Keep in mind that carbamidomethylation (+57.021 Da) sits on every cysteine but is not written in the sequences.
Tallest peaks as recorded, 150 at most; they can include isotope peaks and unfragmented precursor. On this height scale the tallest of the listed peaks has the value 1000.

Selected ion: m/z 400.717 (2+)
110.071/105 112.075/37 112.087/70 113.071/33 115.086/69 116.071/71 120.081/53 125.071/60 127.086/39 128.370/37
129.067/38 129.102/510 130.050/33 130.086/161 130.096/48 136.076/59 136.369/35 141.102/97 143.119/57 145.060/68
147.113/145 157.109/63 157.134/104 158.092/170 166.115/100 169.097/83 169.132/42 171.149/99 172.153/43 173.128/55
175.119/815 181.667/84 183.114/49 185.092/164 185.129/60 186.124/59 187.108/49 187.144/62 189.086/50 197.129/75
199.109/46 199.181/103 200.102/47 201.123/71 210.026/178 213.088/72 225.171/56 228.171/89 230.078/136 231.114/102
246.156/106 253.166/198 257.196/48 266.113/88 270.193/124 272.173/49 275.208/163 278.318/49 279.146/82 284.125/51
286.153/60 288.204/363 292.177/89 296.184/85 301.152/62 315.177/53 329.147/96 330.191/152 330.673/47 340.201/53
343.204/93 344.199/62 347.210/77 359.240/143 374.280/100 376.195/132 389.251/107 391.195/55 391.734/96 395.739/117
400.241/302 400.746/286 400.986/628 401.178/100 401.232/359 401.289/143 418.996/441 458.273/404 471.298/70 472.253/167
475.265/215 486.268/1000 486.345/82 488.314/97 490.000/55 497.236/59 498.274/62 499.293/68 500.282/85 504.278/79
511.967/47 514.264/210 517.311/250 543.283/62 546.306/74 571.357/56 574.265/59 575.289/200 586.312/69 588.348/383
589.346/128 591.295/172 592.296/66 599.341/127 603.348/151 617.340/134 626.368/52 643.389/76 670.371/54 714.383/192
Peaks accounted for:
mz,ion
175.12,y1
288.20,y2
389.25,y3
517.31,y4
588.35,y5
343.20,y6^2
213.09,b2
284.13,b3
157.11,y1-H2O
158.09,y1-NH3
500.28,y4-NH3
266.11,b3-H2O
185.09,a2
301.15,internal AQT
112.09,immonium R-NH3
589.35,y5+i
Likeliest peptide: DPAQTLR
Assignment confidence: 0.99
Modified residues: none; Elemental formula: C33H57N11O12; Calculated mass: 799.4188 Da; Intensity explained: 19%; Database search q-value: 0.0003; Protein match: Thymidine phosphorylase (deoA, P9WFS1); Residues: 293-299; Taxon: Mycobacterium tuberculosis; Precursor neutral mass: 799.419 Da
Likely also present: LRSEIDNVKK [z=3] - y1 147.11, b2 270.19, y2 275.21, y3 374.28, b4 486.27, y5 603.35, b6 714.38

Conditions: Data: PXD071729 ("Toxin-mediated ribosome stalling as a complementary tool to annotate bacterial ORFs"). The biological source of the sample is Mycobacterium tuberculosis H37Rv. The digest was prepared with trypsin. Mass spectrometer: Orbitrap Eclipse.